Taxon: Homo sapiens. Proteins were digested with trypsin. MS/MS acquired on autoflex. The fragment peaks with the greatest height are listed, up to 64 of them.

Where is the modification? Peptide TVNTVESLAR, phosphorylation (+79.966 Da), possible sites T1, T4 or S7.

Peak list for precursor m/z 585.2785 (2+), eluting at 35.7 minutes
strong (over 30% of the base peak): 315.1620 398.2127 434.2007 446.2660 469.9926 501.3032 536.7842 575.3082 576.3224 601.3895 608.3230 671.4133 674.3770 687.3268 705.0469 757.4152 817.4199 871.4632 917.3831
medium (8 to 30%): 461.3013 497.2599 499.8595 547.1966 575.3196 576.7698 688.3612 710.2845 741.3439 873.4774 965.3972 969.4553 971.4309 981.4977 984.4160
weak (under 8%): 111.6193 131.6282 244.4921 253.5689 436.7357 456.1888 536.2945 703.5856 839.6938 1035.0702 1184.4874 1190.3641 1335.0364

With the modification at T4, the peptide reads TVNT(ph)VESLAR. The ion evidence from b(3) at 315.1620 and y(8) at 969.4553 matches a modified T4 and not a modification on T1. y(4) at 446.2660, y(5) at 575.3196 and y(6) at 674.3770 can be explained by T4 but not by S7.

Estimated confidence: 99%
Peak assignments: 446.2660: y(4), 575.3196: y(5), 674.3770: y(6), 969.4553: y(8), 315.1620: b(3), 757.4152: y(7)-H3PO4, 871.4632: y(8)-H3PO4, 497.2599: b(5)-H3PO4, 536.2945: precursor-H3PO4 2+, 576.7698: precursor-NH3 2+